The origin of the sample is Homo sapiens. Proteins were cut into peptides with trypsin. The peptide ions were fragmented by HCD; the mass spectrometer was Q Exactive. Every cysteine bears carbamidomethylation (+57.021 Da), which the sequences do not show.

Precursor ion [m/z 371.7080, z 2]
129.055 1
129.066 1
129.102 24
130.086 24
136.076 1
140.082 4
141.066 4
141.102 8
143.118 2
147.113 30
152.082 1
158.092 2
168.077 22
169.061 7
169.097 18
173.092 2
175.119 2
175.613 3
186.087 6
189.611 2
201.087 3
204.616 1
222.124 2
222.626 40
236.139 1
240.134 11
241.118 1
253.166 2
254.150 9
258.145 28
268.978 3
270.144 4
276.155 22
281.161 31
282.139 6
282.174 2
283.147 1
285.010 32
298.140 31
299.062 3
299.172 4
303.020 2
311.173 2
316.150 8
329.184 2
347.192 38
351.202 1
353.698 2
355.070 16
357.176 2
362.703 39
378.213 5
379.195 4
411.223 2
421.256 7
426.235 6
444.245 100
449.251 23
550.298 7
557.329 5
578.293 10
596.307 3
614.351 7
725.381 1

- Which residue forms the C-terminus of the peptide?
  Residue: lysine (K).

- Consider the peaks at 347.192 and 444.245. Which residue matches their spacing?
  The match is proline (P): gap 97.053, residue mass 97.053.

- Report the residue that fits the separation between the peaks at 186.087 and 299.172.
  Measured gap 113.085 versus residue mass 113.084: a match to leucine or isoleucine (L/I).

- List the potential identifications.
  QGLPAEK - secure

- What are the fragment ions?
  129.102 y1-H2O+
130.086 y1-NH3+
141.102 internal PA-CO
147.113 y1+
158.092 a2+
168.077 b2-H2O+
169.061 b2-NH3+
169.097 internal PA
173.092 internal AE-CO
186.087 b2+
201.087 internal AE
222.626 y4++
258.145 y2-H2O+
276.155 y2+
281.161 b3-H2O+
298.140 internal PAE
299.172 b3+
329.184 y3-H2O+
347.192 y3+
362.703 prec-H2O++
378.213 b4-H2O+
379.195 b4-NH3+
411.223 internal LPAE
426.235 y4-H2O+
444.245 y4+
449.251 b5-H2O+
557.329 y5+
578.293 b6-H2O+
596.307 b6+
614.351 y6+

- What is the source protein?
  Gap junction alpha-8 protein (GJA8, P48165), residues 394 to 400.

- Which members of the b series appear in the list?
  b2, b3 and b6.

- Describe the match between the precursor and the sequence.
  Against the calculated m/z of 371.7083, the error is -0.9 ppm.